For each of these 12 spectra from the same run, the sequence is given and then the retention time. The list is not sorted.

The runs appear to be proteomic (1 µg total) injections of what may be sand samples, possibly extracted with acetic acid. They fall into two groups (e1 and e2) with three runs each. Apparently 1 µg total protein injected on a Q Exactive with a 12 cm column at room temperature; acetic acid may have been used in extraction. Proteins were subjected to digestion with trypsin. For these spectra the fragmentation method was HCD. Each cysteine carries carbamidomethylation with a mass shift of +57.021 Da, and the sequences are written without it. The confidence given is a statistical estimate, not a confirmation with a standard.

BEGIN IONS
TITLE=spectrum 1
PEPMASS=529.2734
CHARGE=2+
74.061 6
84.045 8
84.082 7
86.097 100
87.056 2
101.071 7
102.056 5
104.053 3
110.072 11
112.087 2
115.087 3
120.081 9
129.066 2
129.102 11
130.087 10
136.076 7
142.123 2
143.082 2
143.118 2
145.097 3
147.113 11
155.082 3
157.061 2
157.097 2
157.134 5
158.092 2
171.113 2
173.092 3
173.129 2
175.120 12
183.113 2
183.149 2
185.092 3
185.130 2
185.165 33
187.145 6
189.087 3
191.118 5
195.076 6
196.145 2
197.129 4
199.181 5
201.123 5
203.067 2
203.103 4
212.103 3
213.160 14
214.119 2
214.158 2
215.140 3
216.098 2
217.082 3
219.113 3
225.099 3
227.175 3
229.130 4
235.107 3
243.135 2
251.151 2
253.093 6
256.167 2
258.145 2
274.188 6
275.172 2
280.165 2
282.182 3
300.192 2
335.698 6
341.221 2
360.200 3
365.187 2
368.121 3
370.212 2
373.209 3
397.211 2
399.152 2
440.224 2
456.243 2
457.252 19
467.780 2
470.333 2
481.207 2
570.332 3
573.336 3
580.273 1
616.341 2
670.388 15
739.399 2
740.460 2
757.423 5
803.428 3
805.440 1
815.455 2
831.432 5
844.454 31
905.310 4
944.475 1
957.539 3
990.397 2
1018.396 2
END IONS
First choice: DHDIVLSMK
Estimated probability: 98%
Fragment assignments: 86.10: L/I immonium | 110.07: H immonium | 129.10: y1-H2O | 147.11: y1 | 130.09: y1-NH3 | 84.08: K-NH3 immonium | 253.09: b2 | 104.05: M immonium | 368.12: b3 | 225.10: a2 | 481.21: b4 | 365.19: y3 | 280.17: y5-H2O²⁺ | 580.27: b5
Probable second peptide in the scan: VLSSPGLEVR/2 at m/z 528.81, with 175.12: y1 | 213.16: b2 | 274.19: y2 | 300.19: b3 | 573.34: y5 | 670.39: y6 | 757.42: y7 | 844.45: y8 | 957.54: y9
RT (min): 29.9

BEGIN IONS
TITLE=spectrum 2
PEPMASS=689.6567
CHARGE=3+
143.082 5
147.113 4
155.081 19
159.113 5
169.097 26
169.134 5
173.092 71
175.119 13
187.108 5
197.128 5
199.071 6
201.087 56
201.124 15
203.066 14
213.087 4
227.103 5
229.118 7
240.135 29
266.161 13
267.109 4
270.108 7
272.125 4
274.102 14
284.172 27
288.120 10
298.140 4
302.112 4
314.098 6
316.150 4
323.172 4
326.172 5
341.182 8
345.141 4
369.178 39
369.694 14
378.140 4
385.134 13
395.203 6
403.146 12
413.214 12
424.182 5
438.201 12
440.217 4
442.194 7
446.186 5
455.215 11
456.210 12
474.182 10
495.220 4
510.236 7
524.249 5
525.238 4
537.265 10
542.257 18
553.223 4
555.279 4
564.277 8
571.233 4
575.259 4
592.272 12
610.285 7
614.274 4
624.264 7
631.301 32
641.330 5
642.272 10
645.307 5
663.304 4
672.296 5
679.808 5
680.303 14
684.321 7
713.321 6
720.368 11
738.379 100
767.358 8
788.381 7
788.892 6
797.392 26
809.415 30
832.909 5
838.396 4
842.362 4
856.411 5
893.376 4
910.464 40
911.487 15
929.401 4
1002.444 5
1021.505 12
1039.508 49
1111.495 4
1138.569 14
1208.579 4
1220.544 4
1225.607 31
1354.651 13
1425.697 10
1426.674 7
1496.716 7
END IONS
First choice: AESDAPAAESVETAPVEEHK
Estimated probability: 99%
Fragment assignments: 738.38: y6 | 173.09: a2 | 201.09: b2 | 1039.51: y9 | 910.46: y8 | 369.18: int(PAAE) | 1225.61: y11 | 809.42: y7 | 240.14: int(APA) | 284.17: y2 | 169.10: int(AP) | 797.39: y15²⁺ | 542.26: y4 | 201.12: int(VE-CO) | 274.10: int(SDA) | 1138.57: y10 | 203.07: int(SD) | 369.69: y6²⁺ | 1354.65: y12 | 266.16: y2-H2O | 385.13: b4-H2O | 413.21: y3 | 592.27: int(PVEEH) | 403.15: b4 | 456.21: int(PAAES) | 1021.51: y9-H2O | 720.37: y6-H2O | 455.22: int(PVEE) | 1425.70: y13 | 642.27: b7 | 288.12: b3 | 474.18: b5 | 229.12: int(VE) | 1496.72: y14 | 270.11: b3-H2O | 624.26: b7-H2O | 788.38: y15-H2O²⁺ | 395.20: y3-H2O | 326.17: int(PVE) | 143.08: int(AA) | 832.91: y16²⁺ | 197.13: int(PV) | 446.19: a5 | 524.25: y4-H2O | 187.11: int(SV) | 169.13: int(PV-CO) | 641.33: y5 | 159.11: int(SV-CO) | 298.14: int(ESV-H2O) | 272.13: int(AAE) | 147.11: y1 | 555.28: int(PAAESV) | 1208.58: y11-NH3 | 495.22: int(VEEH) | 553.22: b6-H2O | 267.11: int(EH) | 571.23: b6 | 316.15: int(ESV) | 614.27: a7 | 842.36: b9
RT (min): 23.6

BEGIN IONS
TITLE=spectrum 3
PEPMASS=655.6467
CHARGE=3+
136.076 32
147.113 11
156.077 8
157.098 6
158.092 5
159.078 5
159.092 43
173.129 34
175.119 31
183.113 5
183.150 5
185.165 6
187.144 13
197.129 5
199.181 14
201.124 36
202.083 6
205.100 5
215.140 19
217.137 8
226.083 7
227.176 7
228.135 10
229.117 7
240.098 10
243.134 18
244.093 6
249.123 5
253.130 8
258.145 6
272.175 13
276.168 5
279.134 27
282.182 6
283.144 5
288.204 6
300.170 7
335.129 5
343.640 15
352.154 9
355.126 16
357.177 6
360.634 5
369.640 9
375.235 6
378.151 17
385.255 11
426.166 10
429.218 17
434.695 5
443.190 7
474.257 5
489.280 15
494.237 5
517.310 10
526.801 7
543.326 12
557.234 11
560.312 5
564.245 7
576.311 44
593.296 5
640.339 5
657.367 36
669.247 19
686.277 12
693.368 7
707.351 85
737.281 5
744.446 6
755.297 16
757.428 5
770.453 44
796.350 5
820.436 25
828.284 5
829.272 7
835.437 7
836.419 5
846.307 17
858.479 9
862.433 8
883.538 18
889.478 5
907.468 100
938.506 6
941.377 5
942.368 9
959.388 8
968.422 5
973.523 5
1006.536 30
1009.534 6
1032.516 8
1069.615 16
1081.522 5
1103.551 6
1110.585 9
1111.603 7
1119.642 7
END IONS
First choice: QQDANECLVSIMSNVTR
Estimated probability: 99%
Fragment assignments: 907.47: y8 | 707.35: y6 | 576.31: y5 | 175.12: y1 | 1006.54: y9 | 820.44: y7 | 669.25: b6-NH3 | 846.31: b7 | 355.13: b3-NH3 | 489.28: y4 | 686.28: b6 | 557.23: b5 | 240.10: b2-NH3 | 426.17: b4-NH3 | 942.37: b8-NH3 | 959.39: b8 | 829.27: b7-NH3 | 443.19: b4 | 375.24: y3 | 560.31: y10²⁺ | 276.17: y2 | 158.09: y1-NH3 | 941.38: b8-H2O
Probable second peptide in the scan: LEWLLNGTPLR/2 at m/z 656.38, with 243.13: b2 | 288.20: y2 | 385.26: y3 | 543.33: y5 | 657.37: y6 | 770.45: y7 | 883.54: y8 | 1069.62: y9
RT (min): 63.5

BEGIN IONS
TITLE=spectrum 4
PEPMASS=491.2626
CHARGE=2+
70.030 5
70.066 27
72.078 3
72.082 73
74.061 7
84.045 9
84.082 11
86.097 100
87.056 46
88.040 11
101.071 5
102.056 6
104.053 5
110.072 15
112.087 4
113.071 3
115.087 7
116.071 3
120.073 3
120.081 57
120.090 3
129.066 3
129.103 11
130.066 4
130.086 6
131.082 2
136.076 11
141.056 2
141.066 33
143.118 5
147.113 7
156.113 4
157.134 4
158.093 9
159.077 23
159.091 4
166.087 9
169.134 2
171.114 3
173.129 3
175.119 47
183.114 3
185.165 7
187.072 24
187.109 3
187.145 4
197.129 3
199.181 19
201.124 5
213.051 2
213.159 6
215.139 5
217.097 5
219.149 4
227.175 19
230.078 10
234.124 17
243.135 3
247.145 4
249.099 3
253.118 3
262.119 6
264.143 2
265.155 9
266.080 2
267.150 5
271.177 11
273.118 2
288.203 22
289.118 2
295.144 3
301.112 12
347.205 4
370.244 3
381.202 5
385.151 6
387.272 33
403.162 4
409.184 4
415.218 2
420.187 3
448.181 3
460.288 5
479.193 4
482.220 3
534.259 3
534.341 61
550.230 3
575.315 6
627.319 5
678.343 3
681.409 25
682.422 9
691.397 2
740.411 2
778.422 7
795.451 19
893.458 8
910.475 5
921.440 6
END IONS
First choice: ADNFFVLR
Estimated probability: 99%
Fragment assignments: 86.10: L/I immonium | 72.08: V immonium | 534.34: y4 | 120.08: F immonium | 175.12: y1 | 87.06: N immonium | 387.27: y3 | 681.41: y5 | 187.07: b2 | 159.08: a2 | 288.20: y2 | 795.45: y6 | 234.12: int(NF-CO) | 301.11: b3 | 271.18: y2-NH3 | 88.04: D immonium | 230.08: int(DN) | 158.09: y1-NH3 | 893.46: y7-NH3 | 778.42: y6-NH3 | 185.17: int(VL-CO) | 213.16: int(VL) | 262.12: int(NF) | 910.48: y7 | 267.15: int(FF-CO) | 219.15: int(FV-CO) | 247.15: int(FV) | 112.09: R-NH3 immonium | 448.18: b4 | 420.19: a4 | 370.24: y3-NH3 | 295.14: int(FF) | 273.12: a3
RT (min): 50.9

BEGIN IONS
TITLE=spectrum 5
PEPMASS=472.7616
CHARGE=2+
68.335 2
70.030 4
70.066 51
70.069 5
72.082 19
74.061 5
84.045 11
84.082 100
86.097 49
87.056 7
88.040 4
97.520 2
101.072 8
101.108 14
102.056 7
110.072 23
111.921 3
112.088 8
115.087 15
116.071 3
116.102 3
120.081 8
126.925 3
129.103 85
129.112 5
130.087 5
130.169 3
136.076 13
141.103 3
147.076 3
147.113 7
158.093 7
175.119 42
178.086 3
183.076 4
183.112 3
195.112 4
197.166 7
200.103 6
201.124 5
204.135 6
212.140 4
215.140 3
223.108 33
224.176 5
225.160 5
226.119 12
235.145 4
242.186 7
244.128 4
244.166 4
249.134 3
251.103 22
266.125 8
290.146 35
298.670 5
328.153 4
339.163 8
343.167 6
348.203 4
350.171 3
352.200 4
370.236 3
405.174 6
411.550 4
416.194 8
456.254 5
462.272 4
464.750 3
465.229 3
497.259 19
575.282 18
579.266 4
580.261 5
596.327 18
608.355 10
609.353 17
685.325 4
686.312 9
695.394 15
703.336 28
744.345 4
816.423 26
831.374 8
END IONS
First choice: KLNDALDR
Estimated probability: 95%
Fragment assignments: 84.08: K-NH3 immonium | 86.10: L/I immonium | 175.12: y1 | 290.15: y2 | 703.34: y6 | 816.42: y7 | 101.11: a1 | 686.31: y6-NH3 | 112.09: R-NH3 immonium | 158.09: y1-NH3 | 87.06: N immonium | 242.19: b2 | 343.17: y6-H2O²⁺ | 456.25: y4-H2O | 225.16: b2-NH3 | 129.11: R immonium | 224.18: b2-H2O | 685.33: y6-H2O | 88.04: D immonium
RT (min): 9.0

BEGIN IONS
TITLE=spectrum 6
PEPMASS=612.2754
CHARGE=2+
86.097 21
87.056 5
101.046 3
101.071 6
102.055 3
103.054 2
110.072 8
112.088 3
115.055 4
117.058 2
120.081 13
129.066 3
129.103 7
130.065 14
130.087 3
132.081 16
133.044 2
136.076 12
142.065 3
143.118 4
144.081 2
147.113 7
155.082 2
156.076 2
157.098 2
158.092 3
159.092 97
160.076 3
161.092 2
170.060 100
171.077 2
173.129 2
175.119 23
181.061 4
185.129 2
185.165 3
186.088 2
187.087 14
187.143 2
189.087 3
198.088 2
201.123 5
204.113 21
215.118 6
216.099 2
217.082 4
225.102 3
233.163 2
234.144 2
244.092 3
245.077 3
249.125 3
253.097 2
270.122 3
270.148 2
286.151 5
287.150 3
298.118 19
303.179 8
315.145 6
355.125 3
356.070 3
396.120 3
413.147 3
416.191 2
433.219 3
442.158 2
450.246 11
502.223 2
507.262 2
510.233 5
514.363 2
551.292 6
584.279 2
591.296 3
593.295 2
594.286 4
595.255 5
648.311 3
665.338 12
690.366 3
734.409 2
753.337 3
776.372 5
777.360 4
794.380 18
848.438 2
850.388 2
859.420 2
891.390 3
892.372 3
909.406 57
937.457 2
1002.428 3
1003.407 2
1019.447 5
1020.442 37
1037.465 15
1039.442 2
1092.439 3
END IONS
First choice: WQDENTFQR
Estimated probability: 99%
Fragment assignments: 159.09: W immonium | 909.41: y7 | 1020.44: y8-NH3 | 175.12: y1 | 298.12: b2-NH3 | 794.38: y6 | 1037.47: y8 | 120.08: F immonium | 665.34: y5 | 450.25: y3 | 303.18: y2 | 551.29: y4 | 315.15: b2 | 101.07: Q immonium | 776.37: y6-H2O | 87.06: N immonium | 510.23: y8-H2O²⁺ | 1019.45: y8-H2O | 286.15: y2-NH3 | 217.08: int(DE-CO) | 777.36: y6-NH3 | 413.15: b3-NH3 | 648.31: y5-NH3 | 102.06: E immonium | 245.08: int(DE) | 112.09: R-NH3 immonium | 892.37: y7-NH3 | 158.09: y1-NH3 | 891.39: y7-H2O | 244.09: int(QD) | 433.22: y3-NH3 | 249.13: int(TF) | 287.15: a2 | 216.10: int(NT) | 198.09: int(NT-H2O)
RT (min): 25.8

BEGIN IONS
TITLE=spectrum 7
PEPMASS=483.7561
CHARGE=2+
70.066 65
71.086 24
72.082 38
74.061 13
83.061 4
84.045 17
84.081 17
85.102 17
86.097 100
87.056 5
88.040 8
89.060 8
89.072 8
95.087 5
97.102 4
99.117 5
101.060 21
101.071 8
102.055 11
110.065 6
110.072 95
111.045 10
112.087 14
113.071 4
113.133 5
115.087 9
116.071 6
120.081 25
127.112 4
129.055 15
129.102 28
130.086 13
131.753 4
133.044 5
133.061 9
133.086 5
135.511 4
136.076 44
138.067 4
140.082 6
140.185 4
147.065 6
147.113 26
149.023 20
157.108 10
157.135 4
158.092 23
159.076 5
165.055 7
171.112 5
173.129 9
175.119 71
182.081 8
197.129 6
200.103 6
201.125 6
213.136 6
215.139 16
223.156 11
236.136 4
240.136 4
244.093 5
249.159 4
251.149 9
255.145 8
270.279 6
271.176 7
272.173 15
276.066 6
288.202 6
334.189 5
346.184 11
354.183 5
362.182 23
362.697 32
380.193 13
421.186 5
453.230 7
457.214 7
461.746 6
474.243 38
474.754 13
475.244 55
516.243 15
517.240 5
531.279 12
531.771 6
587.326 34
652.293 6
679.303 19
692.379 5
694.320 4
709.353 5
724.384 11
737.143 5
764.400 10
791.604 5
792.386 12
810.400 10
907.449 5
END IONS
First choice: RTEEYLR
Estimated probability: 98%
Fragment assignments: 86.10: L/I immonium | 175.12: y1 | 475.24: parent-NH3²⁺ | 136.08: Y immonium | 158.09: y1-NH3 | 679.30: b5 | 84.05: E-H2O immonium | 516.24: b4 | 112.09: R-NH3 immonium | 74.06: T immonium | 474.75: parent-H2O²⁺ | 792.39: b6 | 102.06: E immonium | 810.40: y6 | 157.11: y1-H2O | 271.18: y2-NH3 | 288.20: y2 | 709.35: y5
RT (min): 11.4

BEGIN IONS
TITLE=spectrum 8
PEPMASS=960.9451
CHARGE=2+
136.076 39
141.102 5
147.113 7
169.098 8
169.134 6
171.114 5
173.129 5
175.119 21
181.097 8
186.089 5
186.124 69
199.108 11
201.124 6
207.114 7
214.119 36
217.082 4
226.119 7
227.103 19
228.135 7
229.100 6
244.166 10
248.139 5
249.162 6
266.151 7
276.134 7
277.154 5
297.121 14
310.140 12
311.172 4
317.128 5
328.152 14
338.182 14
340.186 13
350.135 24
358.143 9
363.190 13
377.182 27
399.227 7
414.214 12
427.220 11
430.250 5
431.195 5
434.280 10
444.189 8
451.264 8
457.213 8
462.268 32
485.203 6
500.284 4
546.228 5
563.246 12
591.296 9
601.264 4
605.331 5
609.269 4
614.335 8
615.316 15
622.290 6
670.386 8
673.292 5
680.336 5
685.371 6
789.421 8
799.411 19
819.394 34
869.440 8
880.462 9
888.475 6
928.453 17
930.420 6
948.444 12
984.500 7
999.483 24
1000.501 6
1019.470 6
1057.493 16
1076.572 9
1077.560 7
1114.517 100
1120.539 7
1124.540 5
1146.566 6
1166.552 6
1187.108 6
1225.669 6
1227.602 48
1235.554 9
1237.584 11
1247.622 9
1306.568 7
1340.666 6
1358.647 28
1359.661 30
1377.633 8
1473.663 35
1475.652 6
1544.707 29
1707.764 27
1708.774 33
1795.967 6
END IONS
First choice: NVYADMLGEENAYLYR
Estimated probability: 99%
Fragment assignments: 1114.52: y9 | 186.12: a2 | 1227.60: y10 | 136.08: Y immonium | 214.12: b2 | 1473.66: y12 | 1708.77: y14+i | 1359.66: y11+i | 1544.71: y13 | 1358.65: y11 | 1707.76: y14 | 377.18: b3 | 350.14: int(YAD) | 175.12: y1 | 799.41: y6 | 928.45: y7 | 1057.49: y8 | 338.18: y2 | 563.25: b5 | 451.26: y3 | 614.34: y4 | 685.37: y5 | 249.16: int(YL-CO) | 186.09: int(NA) | 431.20: b4-NH3 | 171.11: int(LG) | 277.15: int(YL)
RT (min): 65.4

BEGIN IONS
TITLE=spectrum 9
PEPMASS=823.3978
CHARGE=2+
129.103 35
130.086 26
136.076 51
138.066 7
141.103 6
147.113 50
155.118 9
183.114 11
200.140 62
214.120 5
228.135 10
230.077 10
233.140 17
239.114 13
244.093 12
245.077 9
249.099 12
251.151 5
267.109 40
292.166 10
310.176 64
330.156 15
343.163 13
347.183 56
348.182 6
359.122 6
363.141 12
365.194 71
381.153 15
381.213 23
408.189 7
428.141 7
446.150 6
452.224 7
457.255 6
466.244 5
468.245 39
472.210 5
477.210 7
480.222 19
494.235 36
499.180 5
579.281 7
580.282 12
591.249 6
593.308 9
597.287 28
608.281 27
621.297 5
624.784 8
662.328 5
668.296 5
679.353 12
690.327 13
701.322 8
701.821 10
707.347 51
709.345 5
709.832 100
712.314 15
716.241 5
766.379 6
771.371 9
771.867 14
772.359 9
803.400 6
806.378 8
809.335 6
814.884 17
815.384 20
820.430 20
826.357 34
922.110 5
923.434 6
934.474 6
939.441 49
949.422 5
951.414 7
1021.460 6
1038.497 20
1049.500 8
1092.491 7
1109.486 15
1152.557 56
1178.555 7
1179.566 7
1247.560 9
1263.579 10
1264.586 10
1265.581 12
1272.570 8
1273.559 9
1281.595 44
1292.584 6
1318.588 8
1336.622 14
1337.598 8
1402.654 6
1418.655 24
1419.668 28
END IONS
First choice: NIHENVLNDESAYK
Estimated probability: 99%
Fragment assignments: 709.83: y12²⁺ | 365.19: b3 | 310.18: y2 | 200.14: a2 | 347.18: b3-H2O | 1152.56: y10 | 136.08: Y immonium | 707.35: b6 | 147.11: y1 | 939.44: y8 | 1281.60: y11 | 267.11: int(HE) | 468.25: y4 | 494.24: b4 | 129.10: y1-H2O | 826.36: y7 | 1419.67: y12+i | 597.29: y5 | 608.28: b5 | 130.09: y1-NH3 | 1418.66: y12 | 381.21: y3 | 815.38: parent-NH3²⁺+i | 820.43: b7 | 480.22: int(HENV) | 814.88: parent-NH3²⁺ | 712.31: y6 | 381.15: int(HEN) | 1336.62: b12 | 239.11: int(HE-CO) | 343.16: int(ENV) | 690.33: b6-NH3 | 580.28: a5 | 249.10: int(HE-H2O) | 1265.58: b11 | 363.14: int(HEN-H2O) | 244.09: int(EN) | 679.35: a6 | 1264.59: y11-H2O+i | 292.17: y2-H2O | 230.08: int(ND) | 228.14: b2 | 1263.58: y11-H2O | 701.82: y12-NH3²⁺+i | 1247.56: b11-H2O | 245.08: int(DE) | 624.78: b11-NH3²⁺ | 701.32: y12-NH3²⁺ | 1049.50: b9 | 579.28: y5-H2O | 477.21: b4-NH3 | 934.47: b8 | 766.38: y13²⁺ | 809.34: y7-NH3 | 803.40: b7-NH3 | 446.15: int(NDES) | 359.12: int(NDE) | 591.25: b5-NH3 | 214.12: int(NV) | 251.15: int(IH) | 466.24: a4
RT (min): 26.6

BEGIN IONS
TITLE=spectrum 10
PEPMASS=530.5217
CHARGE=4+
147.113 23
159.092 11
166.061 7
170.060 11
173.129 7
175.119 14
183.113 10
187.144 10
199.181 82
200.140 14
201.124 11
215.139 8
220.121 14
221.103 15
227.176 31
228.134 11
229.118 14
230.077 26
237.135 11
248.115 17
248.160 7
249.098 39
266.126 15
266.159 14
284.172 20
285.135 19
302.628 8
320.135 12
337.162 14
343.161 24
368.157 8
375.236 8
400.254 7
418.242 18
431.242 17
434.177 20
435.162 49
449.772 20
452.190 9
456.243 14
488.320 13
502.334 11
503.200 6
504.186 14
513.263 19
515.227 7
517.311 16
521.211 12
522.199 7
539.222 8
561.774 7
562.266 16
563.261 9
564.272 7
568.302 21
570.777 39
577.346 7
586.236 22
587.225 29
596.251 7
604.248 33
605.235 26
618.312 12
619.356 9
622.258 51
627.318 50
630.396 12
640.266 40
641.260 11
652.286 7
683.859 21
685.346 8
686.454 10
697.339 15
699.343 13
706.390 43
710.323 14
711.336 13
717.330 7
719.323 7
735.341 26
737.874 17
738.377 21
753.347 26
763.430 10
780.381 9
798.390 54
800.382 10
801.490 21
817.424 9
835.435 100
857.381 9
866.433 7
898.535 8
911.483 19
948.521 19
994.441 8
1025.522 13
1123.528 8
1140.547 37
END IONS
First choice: QHADSTIIIDNLTEHFHK
Estimated probability: 99%
Fragment assignments: 798.39: y6 | 622.26: b6-H2O | 627.32: y10²⁺ | 435.16: b4-NH3 | 640.27: b6 | 570.78: y9²⁺ | 249.10: b2-NH3 | 1140.55: y9 | 735.34: b7-H2O | 753.35: b7 | 230.08: int(DN) | 343.16: int(IDN) | 147.11: y1 | 568.30: y4 | 683.86: y11²⁺ | 284.17: y2 | 434.18: b4-H2O | 911.48: y7 | 513.26: y8²⁺ | 285.14: int(HF) | 431.24: y3 | 248.12: b2-H2O | 562.27: y9-NH3²⁺ | 697.34: y5 | 266.13: b2 | 229.12: int(ID) | 337.16: b3 | 266.16: y2-H2O | 456.24: y7²⁺ | 200.14: int(NL-CO) | 1025.52: y8 | 521.21: b5-H2O | 320.14: b3-NH3 | 618.31: y10-H2O²⁺ | 228.13: int(NL) | 201.12: int(ID-CO) | 187.14: int(TI-CO) | 780.38: y6-H2O | 452.19: b4 | 215.14: int(TI) | 1123.53: y9-NH3 | 368.16: int(TEH) | 539.22: b5 | 561.77: y9-H2O²⁺ | 866.43: b8 | 522.20: b5-NH3 | 515.23: int(TEHF)
Probable second peptide in the scan: LLESMLLSR/2 at m/z 531.31, with 175.12: y1 | 227.18: b2 | 375.24: y3 | 488.32: y4 | 706.39: y6 | 835.44: y7 | 948.52: y8
RT (min): 50.9

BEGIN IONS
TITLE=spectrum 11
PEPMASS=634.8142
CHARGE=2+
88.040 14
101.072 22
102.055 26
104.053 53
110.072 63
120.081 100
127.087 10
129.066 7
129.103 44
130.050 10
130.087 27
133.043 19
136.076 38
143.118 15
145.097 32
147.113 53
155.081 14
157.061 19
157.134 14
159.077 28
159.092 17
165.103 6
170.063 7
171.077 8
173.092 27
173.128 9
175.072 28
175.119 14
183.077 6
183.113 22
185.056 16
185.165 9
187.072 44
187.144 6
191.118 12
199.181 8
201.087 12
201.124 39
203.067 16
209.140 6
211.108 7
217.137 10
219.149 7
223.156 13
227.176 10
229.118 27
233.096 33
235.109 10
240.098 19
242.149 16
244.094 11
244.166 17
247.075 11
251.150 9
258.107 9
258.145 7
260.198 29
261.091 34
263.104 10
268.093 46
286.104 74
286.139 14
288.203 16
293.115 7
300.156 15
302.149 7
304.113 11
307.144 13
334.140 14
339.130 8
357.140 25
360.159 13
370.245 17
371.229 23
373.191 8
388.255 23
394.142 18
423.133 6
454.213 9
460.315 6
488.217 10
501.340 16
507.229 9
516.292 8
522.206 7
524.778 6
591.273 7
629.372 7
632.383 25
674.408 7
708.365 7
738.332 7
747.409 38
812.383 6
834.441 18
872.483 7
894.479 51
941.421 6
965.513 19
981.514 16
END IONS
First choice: DSTAFDMIQIK
Estimated probability: 99%
Fragment assignments: 120.08: F immonium | 286.10: b3-H2O | 147.11: y1 | 104.05: M immonium | 894.48: y7 | 129.10: y1-H2O | 747.41: y6 | 260.20: y2 | 175.07: a2 | 130.09: y1-NH3 | 632.38: y5 | 357.14: b4-H2O | 371.23: y3-NH3 | 388.26: y3 | 101.07: Q immonium | 965.51: y8 | 394.14: int(FDM) | 370.25: y3-H2O | 203.07: b2 | 185.06: b2-H2O | 501.34: y4 | 334.14: int(AFD) | 88.04: a1 | 360.16: int(DMI) | 304.11: b3 | 488.22: int(DMIQ) | 507.23: int(FDMI) | 373.19: int(MIQ) | 524.78: y9-H2O²⁺
RT (min): 56.8

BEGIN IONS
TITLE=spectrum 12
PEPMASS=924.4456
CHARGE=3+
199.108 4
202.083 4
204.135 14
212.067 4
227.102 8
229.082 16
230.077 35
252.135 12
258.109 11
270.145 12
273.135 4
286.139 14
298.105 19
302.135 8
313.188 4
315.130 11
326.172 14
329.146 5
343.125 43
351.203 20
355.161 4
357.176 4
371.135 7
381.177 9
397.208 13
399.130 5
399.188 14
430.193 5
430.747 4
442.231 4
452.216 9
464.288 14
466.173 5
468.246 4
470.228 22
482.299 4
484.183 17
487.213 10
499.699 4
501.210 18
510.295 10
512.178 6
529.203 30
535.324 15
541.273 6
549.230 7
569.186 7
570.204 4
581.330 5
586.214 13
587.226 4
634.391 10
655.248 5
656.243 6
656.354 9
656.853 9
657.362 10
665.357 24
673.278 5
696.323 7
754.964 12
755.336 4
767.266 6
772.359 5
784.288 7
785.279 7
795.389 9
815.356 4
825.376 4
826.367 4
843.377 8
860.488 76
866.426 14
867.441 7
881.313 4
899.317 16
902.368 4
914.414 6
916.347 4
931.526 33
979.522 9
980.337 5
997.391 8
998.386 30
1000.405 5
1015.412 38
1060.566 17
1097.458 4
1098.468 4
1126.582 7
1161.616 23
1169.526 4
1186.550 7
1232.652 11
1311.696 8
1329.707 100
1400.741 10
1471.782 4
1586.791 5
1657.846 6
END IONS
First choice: [Acetyl]-ADNWGSENVVADAAPATEAPEVALFGK
Estimated probability: 99%
Fragment assignments: 1329.71: y13 | 860.49: y8 | 343.13: b3 | 1015.41: b9 | 230.08: int(DN) | 931.53: y9 | 529.20: b4 | 998.39: b9-NH3 | 665.36: y13²⁺ | 1161.62: y11 | 470.23: int(PATEA) | 351.20: y3 | 501.21: a4 | 1060.57: y10 | 899.32: b8-NH3 | 229.08: b2 | 535.32: y5 | 286.14: int(VAD) | 204.14: y2 | 326.17: int(PEV) | 399.19: int(PATE) | 464.29: y4 | 397.21: int(APEV) | 270.15: int(PAT) | 252.14: int(PAT-H2O) | 315.13: a3 | 1232.65: y12 | 258.11: int(ADA) | 510.30: int(PEVAL) | 634.39: y6 | 657.36: int(PEVALF) | 1400.74: y14 | 656.85: y13-H2O²⁺+i | 656.35: y13-H2O²⁺ | 1311.70: y13-H2O | 302.14: int(ATE) | 227.10: int(PE) | 785.28: b7-NH3 | 784.29: b7-H2O | 1657.85: y17 | 512.18: b4-NH3 | 430.19: int(SENV) | 329.15: int(ADAA) | 655.25: b6-H2O | 202.08: int(DN-CO) | 430.75: y8²⁺ | 355.16: int(DAAP) | 199.11: int(PE-CO) | 357.18: int(VADA) | 1098.47: b10-NH3+i | 916.35: b8 | 313.19: int(NVV) | 442.23: int(ENVV) | 1471.78: y15 | 1097.46: b10-NH3
RT (min): 78.4